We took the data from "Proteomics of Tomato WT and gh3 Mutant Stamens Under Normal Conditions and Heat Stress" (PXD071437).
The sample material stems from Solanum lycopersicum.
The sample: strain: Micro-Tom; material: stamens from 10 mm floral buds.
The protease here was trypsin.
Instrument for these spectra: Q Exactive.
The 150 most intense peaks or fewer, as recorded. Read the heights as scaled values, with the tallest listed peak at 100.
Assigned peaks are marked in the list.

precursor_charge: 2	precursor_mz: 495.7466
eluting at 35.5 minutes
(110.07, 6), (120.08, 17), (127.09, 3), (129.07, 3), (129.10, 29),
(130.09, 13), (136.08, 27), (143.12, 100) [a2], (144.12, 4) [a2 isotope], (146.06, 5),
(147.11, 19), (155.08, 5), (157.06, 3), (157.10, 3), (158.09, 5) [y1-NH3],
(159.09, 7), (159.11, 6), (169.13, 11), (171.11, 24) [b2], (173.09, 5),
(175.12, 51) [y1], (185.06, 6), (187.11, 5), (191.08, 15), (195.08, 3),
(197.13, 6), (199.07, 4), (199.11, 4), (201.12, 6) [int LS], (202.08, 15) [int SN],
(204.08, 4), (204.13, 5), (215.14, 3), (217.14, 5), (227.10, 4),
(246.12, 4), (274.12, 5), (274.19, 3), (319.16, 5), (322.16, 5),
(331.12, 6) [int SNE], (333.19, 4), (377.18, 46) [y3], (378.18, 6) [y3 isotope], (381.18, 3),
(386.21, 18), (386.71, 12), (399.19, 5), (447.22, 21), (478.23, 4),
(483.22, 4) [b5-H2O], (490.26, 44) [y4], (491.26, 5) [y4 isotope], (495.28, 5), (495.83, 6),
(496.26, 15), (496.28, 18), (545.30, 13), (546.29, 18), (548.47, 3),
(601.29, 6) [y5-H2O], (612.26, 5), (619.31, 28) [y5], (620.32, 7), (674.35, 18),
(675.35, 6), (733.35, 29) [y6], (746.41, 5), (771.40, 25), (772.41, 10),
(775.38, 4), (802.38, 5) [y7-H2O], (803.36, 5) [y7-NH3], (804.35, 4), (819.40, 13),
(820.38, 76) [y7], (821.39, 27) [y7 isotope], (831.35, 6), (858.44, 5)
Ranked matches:
1) GLSNEISDR: 99%
Modifications: none
Elemental formula: C39H67N13O17
Calculated monoisotopic mass: 989.4778 Da
Matched intensity: 50%
Bond coverage: 6 of 8
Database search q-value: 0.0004
Protein match: Histidine--tRNA ligase, cytoplasmic (LOC101251038, A0A3Q7EPE9)
Location: 646-654
Taxon: Solanum lycopersicum
Order taken from the database: G1-L2, S7-D8